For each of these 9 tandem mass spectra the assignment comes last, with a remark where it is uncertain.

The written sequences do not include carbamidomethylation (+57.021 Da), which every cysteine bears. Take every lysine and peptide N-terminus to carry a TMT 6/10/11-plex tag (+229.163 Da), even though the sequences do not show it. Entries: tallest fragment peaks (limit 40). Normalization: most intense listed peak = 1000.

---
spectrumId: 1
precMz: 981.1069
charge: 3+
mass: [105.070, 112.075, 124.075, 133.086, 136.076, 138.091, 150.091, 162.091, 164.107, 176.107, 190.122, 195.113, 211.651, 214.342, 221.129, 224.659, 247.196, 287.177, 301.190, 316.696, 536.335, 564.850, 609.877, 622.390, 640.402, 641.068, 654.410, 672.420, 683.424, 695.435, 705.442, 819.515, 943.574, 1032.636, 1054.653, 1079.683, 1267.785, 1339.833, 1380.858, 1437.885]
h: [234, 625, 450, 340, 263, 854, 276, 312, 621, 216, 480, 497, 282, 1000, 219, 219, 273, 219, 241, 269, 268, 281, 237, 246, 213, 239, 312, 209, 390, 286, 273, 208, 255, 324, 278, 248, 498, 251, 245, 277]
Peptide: none found
Precursor neutral mass: 2940.299 Da

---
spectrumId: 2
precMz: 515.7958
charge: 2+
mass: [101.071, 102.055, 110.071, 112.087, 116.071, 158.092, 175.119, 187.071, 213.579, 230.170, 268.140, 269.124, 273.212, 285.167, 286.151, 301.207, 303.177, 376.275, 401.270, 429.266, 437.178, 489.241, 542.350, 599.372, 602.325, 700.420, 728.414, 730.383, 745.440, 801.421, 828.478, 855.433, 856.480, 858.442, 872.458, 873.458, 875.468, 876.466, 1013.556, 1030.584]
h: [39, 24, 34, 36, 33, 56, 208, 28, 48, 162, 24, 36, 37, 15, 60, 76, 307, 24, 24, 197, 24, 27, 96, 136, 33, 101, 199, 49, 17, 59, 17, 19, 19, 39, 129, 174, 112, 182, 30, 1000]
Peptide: AQLGEQR (0.85)
Mass error: +0.0 ppm
Organism: Homo sapiens
Precursor neutral mass: 1029.577 Da
Fragment matches:
ion	m/z
immonium Q	101.071
immonium E	102.055
immonium R-NH3	112.087
y(1)-NH3	158.092
y(1)	175.119
tag ion	230.170
a(1)	273.212
y(2)-H2O	285.167
y(2)-NH3	286.151
b(1)	301.207
y(2)	303.177
a(2)	401.270
b(2)	429.266
y(4)	489.241
b(3)	542.350
b(4)	599.372
y(5)	602.325
a(5)	700.420
b(5)	728.414
y(6)	730.383
a(6)	828.478
b(6)	856.480
parent	1030.584

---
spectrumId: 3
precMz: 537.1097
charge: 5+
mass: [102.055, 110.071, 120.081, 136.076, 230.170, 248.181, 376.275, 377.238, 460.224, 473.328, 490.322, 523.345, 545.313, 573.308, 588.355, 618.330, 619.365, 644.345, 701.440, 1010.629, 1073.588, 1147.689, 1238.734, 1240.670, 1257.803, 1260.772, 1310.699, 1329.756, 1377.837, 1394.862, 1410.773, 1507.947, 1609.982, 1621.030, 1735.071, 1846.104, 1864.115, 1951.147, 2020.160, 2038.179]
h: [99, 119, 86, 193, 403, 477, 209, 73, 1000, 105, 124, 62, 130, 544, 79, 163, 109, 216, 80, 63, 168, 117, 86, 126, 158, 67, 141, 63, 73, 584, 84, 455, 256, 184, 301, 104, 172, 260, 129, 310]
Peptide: DLDEALPALDAALASLRNLNK (0.55)
Precursor neutral mass: 2680.512 Da
Fragment matches:
ion	m/z
immonium E	102.055
tag ion	230.170
y(1)	376.275
y(2)	490.322
a(3)	545.313
b(3)	573.308
y(9)	1257.803
y(13)-H2O	1609.982

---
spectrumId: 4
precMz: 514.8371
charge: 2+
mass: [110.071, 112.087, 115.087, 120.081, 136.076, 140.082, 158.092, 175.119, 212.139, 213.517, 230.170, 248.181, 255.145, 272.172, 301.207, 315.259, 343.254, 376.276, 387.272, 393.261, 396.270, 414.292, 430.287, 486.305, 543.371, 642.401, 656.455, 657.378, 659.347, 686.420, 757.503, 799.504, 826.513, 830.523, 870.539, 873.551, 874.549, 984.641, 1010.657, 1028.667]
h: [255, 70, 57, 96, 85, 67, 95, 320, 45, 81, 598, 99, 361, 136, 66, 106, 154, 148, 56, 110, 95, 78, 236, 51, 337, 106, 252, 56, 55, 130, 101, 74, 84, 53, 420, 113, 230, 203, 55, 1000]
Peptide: LSILTPR (0.85)
Mass error: +0.4 ppm
Organism: Homo sapiens
Precursor neutral mass: 1027.660 Da
Fragment matches:
ion	m/z
immonium R-NH3	112.087
y(1)-NH3	158.092
y(1)	175.119
tag ion	230.170
y(2)-NH3	255.145
y(2)	272.172
a(1)	315.259
b(1)	343.254
b(2)	430.287
y(4)	486.305
b(3)	543.371
b(4)	656.455
y(6)	686.420
b(5)	757.503
parent	1028.667

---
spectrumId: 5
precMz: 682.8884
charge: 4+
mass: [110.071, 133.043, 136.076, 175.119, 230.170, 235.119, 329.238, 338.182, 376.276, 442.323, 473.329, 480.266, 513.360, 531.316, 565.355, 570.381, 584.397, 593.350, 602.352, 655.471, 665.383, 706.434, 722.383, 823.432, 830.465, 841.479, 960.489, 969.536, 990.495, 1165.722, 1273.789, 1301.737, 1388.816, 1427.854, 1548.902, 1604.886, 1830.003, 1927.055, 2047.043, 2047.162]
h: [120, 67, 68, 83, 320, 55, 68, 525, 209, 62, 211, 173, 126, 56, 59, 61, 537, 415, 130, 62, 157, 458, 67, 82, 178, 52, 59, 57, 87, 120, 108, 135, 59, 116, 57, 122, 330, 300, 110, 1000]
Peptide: unidentified
Precursor neutral mass: 2727.524 Da

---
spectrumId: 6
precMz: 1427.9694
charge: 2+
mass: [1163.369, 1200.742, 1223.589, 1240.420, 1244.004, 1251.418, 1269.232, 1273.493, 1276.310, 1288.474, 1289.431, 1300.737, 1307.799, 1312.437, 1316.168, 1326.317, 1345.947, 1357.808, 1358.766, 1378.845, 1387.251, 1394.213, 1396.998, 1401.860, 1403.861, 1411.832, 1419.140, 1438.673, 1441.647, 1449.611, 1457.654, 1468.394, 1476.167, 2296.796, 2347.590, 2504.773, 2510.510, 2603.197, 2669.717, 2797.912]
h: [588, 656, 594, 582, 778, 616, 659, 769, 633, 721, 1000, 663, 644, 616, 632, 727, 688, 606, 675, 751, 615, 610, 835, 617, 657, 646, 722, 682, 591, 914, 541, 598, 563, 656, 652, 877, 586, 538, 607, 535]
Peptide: no confident match
Precursor neutral mass: 2853.924 Da

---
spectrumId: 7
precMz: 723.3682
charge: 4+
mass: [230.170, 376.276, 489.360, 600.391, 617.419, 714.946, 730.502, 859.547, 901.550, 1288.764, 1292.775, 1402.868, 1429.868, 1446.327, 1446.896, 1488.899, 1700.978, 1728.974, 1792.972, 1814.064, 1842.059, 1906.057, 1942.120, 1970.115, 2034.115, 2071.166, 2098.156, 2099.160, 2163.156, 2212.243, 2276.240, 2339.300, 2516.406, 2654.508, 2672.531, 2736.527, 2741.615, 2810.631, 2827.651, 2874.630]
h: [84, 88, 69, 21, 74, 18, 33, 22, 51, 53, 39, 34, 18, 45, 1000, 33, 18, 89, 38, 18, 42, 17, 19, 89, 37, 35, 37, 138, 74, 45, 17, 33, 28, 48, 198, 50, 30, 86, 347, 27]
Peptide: no peptide assigned
Precursor neutral mass: 2889.444 Da

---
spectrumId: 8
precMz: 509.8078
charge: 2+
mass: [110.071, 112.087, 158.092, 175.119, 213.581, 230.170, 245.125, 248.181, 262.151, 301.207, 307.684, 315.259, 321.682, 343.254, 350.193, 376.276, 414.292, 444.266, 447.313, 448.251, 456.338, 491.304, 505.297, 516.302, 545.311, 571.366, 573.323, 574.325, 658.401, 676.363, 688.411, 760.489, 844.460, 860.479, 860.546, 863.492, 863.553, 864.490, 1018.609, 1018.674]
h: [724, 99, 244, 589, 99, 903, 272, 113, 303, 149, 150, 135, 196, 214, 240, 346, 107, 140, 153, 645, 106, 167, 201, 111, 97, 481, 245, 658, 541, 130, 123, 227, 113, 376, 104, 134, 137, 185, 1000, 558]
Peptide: LLDSVSR (0.90)
Mass error: -1.1 ppm
Organism: Homo sapiens
Precursor neutral mass: 1017.601 Da
Fragment matches:
ion	m/z
immonium R-NH3	112.087
y(1)-NH3	158.092
y(1)	175.119
tag ion	230.170
y(2)-NH3	245.125
y(2)	262.151
a(1)	315.259
b(1)	343.254
y(4)	448.251
b(2)	456.338
b(3)	571.366
b(4)	658.401
y(6)	676.363
parent	1018.609

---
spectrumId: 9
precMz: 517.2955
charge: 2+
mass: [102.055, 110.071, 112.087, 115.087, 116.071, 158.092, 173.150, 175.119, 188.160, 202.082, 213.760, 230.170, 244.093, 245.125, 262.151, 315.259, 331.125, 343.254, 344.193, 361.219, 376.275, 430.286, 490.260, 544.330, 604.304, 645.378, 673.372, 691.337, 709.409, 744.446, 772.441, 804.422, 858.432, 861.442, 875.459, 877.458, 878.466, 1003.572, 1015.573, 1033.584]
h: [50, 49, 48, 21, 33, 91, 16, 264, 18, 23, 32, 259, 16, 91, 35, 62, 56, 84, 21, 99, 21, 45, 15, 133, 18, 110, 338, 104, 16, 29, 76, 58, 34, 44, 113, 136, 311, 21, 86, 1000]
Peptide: LSNEVSR (0.90)
Mass error: -0.2 ppm
Organism: Homo sapiens
Precursor neutral mass: 1032.576 Da
Fragment matches:
ion	m/z
immonium E	102.055
immonium R-NH3	112.087
y(1)-NH3	158.092
y(1)	175.119
tag ion	230.170
y(2)-NH3	245.125
y(2)	262.151
a(1)	315.259
internal SNE	331.125
b(1)	343.254
y(3)-NH3	344.193
y(3)	361.219
b(2)	430.286
y(4)	490.260
b(3)	544.330
y(5)	604.304
a(4)	645.378
b(4)	673.372
y(6)	691.337
a(5)	744.446
b(5)	772.441
parent	1033.584

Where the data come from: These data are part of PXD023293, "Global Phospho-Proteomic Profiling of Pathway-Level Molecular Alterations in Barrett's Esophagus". Organism(s): Homo sapiens. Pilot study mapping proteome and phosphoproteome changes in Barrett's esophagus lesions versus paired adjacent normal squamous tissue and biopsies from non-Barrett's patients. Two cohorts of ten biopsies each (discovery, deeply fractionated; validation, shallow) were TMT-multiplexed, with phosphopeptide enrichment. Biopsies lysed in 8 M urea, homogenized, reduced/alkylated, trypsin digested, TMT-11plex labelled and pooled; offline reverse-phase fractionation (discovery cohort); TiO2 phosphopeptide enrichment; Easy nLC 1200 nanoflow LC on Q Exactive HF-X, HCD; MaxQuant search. Cleavage enzyme: trypsin. Acquired on Q Exactive HF-X. Fragment peaks have been charge-reduced to 1+ wherever their charge could be determined.